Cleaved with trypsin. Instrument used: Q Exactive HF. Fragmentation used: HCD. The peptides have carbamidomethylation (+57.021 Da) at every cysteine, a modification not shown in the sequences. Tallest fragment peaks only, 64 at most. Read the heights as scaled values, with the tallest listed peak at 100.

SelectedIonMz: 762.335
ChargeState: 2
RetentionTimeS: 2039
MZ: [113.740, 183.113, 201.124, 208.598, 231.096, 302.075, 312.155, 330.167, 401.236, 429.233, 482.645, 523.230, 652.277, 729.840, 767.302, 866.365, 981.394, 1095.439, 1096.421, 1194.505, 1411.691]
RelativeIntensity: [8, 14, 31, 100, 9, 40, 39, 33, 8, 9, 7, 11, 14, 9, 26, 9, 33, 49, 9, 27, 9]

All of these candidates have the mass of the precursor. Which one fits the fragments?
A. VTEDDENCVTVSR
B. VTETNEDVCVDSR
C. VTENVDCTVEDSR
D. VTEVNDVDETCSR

Option D.

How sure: firm, 99%
Interpreted peaks:
b2-H2O: 183.113
b2: 201.124
TE internal: 231.096
b3-H2O: 312.155
b3: 330.167
b4: 429.233
y4: 523.230
y5: 652.277
y6: 767.302
y7: 866.365
y8: 981.394
y9: 1095.439
y10: 1194.505